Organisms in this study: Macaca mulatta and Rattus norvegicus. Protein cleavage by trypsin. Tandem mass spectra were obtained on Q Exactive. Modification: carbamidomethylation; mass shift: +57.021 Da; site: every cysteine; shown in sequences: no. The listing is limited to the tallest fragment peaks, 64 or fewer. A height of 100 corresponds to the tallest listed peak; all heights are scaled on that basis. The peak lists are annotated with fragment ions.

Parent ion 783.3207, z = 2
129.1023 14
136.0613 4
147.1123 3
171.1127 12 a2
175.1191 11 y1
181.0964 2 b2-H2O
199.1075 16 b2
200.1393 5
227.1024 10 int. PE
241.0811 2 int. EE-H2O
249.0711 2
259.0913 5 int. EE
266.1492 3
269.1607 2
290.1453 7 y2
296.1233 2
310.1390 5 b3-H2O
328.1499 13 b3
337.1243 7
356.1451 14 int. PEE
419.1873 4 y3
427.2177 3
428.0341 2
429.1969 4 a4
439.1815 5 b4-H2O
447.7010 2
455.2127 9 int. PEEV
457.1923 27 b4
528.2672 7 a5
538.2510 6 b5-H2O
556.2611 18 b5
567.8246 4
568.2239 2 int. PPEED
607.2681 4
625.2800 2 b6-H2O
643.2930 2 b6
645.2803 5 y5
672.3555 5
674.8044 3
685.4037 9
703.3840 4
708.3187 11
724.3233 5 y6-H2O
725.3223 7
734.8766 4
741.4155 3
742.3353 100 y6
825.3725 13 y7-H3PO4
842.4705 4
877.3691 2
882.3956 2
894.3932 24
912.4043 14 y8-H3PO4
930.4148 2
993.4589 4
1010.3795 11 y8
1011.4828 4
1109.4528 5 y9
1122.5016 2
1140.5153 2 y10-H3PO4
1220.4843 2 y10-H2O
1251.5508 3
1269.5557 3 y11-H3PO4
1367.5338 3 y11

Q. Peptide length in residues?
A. Residues: 13.

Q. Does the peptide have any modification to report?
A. Yes, as follows: phosphorylation on T7.

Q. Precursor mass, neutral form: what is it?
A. With 1.00728 as the proton mass, (m/z − 1.00728) × 2 = 1564.627 Da.

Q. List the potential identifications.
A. TPEEVST[Phospho]PPEEDR
Est. probability: 0.99

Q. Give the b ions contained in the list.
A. b2, b3, b4, b5 and b6.

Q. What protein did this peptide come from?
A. Ankyrin 2 (ANK2, F7H4E8, Macaca mulatta), residues 3793 to 3805; the same sequence is also encoded elsewhere (other genes: 1).

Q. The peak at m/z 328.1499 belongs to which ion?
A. Peak at m/z 328.1499, assigned b3: the first 3 residues (TPE), charge 1+.

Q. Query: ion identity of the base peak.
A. For m/z 742.3353, the assignment is y6: the last 6 residues (PPEEDR), charge 1+.